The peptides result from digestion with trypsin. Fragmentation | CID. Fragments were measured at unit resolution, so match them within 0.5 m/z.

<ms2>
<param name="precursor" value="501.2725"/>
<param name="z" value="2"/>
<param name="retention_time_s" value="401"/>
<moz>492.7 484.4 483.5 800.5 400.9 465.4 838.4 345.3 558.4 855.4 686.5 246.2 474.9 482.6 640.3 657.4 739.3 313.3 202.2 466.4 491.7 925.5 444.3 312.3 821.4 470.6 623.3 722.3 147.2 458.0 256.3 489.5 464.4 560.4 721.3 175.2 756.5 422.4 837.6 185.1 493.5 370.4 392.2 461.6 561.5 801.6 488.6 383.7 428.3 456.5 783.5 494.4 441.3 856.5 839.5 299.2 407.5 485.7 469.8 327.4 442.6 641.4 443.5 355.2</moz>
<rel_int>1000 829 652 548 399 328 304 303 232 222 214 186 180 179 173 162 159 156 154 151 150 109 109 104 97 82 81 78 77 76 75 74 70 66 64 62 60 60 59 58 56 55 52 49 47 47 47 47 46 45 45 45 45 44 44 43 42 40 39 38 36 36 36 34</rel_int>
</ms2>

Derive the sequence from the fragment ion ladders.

Charge 2+ and m/z 501.2725 put the neutral mass of the precursor at 1000.530 Da.

The y series is read from the C-terminus and starts from water plus a proton (19.018):
y1 147.2: +128.2 = K/Q
y2 246.2: +99.0 = V
y3 345.3: +99.1 = V
y4 444.3: +99.0 = V
y5 558.4: +114.1 = N
y6 686.5: +128.1 = K/Q
y7 800.5: +114.0 = N
Remainder from the last y ion to MH+: 201.0 = perhaps N + S (order unknown)

b series, N-terminal residue first, counted from a proton (1.007):
b2 202.2: +201.2 = perhaps N + S (order unknown)
b(n) 657.4: +455.2 = an unread stretch
b(n) 756.5: +99.1 = V
b(n) 855.4: +98.9 = V
Delta (MH+ - H2O - last b): 128.1 = K/Q

Together the steps give [gap 201.2]N(K/Q)NVVV(K/Q), with each open stretch written as its mass.

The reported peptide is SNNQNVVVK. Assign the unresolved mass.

- SN: calculated 201.075, observed 201.2
Its calculated mass is 1000.530 Da, and the precursor gives 1000.530.

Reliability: very high, 99%
Ion assignments: 492.7 = prec-H2O²⁺, 800.5 = y7, 400.9 = y7²⁺, 838.4 = b8-NH3, 345.3 = y3, 558.4 = y5, 855.4 = b8, 686.5 = y6, 246.2 = y2, 640.3 = b6-NH3, 657.4 = b6, 739.3 = b7-NH3, 202.2 = b2, 444.3 = y4, 147.2 = y1, 756.5 = b7, 837.6 = b8-H2O, 185.1 = b2-NH3, 801.6 = y7 isotope, 783.5 = y7-NH3, 856.5 = b8 isotope, 839.5 = b8-NH3 isotope, 299.2 = b3-NH3, 641.4 = b6-NH3 isotope